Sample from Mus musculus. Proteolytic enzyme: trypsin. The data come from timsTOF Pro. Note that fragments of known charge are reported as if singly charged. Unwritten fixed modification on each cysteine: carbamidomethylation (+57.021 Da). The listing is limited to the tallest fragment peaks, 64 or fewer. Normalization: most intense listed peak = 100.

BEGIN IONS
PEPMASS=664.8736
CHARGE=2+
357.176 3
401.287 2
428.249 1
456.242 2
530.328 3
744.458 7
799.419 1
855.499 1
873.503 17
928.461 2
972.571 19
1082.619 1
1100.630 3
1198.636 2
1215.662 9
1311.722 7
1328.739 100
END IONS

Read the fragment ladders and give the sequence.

Precursor m/z = 664.8736, charge = 2+, neutral mass = 1327.733 Da.

y series, reading in from the C-terminus, initial value water plus a proton (19.018):
y ion 401.287: +382.269 = a stretch of undetermined residues
y ion 530.328: +129.041 = E
y ion 744.458: +214.130 = a gap (could be L/I + T, in either order)
y ion 873.503: +129.045 = E
y ion 972.571: +99.068 = V
y ion 1100.630: +128.059 = Q
y ion 1215.662: +115.032 = D
From the end of the y ladder to the whole peptide (MH+): 113.08 = L/I

Stepping through the b ions from the N-terminus, beginning from a proton (1.007):
b ion 357.176: +356.169 = a stretch of undetermined residues
b ion 456.242: +99.066 = V
b ion 799.419: +343.177 = a stretch of undetermined residues
b ion 928.461: +129.042 = E
MH+ - H2O - last b ion: 382.27 = a stretch of undetermined residues

Combined: LDQVE<gap 214.130>E<gap 382.269>. These steps give only the mass of each gap. Leu and Ile weigh the same, so both are written L.

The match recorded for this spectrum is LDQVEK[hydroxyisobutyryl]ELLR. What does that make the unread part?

214.130 Da is K[hydroxyisobutyryl], whose residues add up to 214.132.
382.269 Da is LLR, whose residues add up to 382.269.
Calculated mass 1327.735 Da; observed 1327.733 Da.

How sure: highly likely
Peak identities:
* 1328.739 = p
* 972.571 = y7
* 873.503 = y6
* 1215.662 = y9
* 744.458 = y5
* 1100.630 = y8
* 530.328 = y4
* 357.176 = b3
* 456.242 = b4
* 401.287 = y3
* 1198.636 = y9-NH3
* 928.461 = b7
* 799.419 = b6
* 1082.619 = y8-H2O
* 428.249 = y6-H2O^2+
* 855.499 = y6-H2O